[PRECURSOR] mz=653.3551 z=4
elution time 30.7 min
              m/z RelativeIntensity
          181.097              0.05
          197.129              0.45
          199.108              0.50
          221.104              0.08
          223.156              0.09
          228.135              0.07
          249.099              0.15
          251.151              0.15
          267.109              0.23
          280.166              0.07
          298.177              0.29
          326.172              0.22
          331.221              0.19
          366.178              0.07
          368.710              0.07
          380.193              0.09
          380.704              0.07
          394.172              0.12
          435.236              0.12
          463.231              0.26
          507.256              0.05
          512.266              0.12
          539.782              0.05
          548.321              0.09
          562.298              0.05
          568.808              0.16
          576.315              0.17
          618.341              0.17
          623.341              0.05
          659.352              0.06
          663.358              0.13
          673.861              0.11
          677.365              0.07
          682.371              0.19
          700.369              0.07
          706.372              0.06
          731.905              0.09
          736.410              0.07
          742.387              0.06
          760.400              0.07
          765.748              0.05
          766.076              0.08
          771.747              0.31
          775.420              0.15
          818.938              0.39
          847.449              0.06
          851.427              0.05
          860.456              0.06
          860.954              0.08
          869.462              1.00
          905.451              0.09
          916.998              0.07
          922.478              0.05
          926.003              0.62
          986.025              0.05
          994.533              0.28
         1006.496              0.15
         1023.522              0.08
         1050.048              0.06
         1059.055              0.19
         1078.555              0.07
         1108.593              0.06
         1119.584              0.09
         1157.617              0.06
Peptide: TPVPVEHLTSSVQVITGEYIERR
Probability: 99%
Modified residues: none | Monoisotopic mass: 2609.3813 Da | Intensity explained: 91% | Protein match: Putative Vitamin B12 transporter BtuB (NITMOv2_1830, A0A0K2GBC1) | Location: 51-73 | Species: Nitrospira moscoviensis | Neutral mass: 2609.391 Da | Residues whose order the peaks leave open: T1-P2, G17-E18, Y19-E21
Assigned peaks: 181.097 is b2-H2O, 197.129 is internal PV, 199.108 is b2, 223.156 is internal HL-CO, 228.135 is internal VQ, 249.099 is internal EH-H2O, 251.151 is internal HL, 267.109 is internal EH, 280.166 is b3-H2O, 298.177 is b3, 326.172 is internal PVE, 331.221 is y2, 366.178 is internal VEH, 368.710 is y5²⁺, 380.193 is internal EHL, 380.704 is b7²⁺, 463.231 is internal PVEH, 512.266 is y8²⁺, 562.298 is internal YIER, 568.808 is y9²⁺, 576.315 is internal PVEHL, 618.341 is y10²⁺, 623.341 is b6, 659.352 is internal PVPVEH, 663.358 is y17³⁺, 673.861 is y11-NH3²⁺, 677.365 is internal PVEHLT, 682.371 is y11²⁺, 706.372 is y18³⁺, 731.905 is y12²⁺, 736.410 is y5, 742.387 is b7-H2O, 760.400 is b7, 771.747 is y20³⁺, 775.420 is y13²⁺, 818.938 is y14²⁺, 847.449 is y6-H2O, 860.456 is y15-H2O²⁺, 860.954 is y15-NH3²⁺, 869.462 is y15²⁺, 905.451 is y7-NH3, 916.998 is y16-H2O²⁺, 922.478 is y7, 926.003 is y16²⁺, 986.025 is y17-NH3²⁺, 994.533 is y17²⁺, 1006.496 is y8-NH3, 1023.522 is y8, 1050.048 is y18-H2O²⁺, 1059.055 is y18²⁺, 1108.593 is y19²⁺, 1119.584 is y9-NH3

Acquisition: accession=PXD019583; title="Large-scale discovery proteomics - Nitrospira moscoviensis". Organism(s): Nitrospira moscoviensis. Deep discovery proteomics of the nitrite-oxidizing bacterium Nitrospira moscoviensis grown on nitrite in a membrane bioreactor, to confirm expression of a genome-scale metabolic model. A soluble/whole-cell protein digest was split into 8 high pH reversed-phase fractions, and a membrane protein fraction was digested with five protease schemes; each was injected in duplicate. Conditions of this sample: strain: M-1; genome: NZ_CP011801.1; material: cells; medium: NOB mineral salts medium with nitrite; setting: membrane bioreactor, steady state; extract: membrane protein fraction (DDM solubilised). The sample was digested using trypsin. Analysis was carried out on Q Exactive.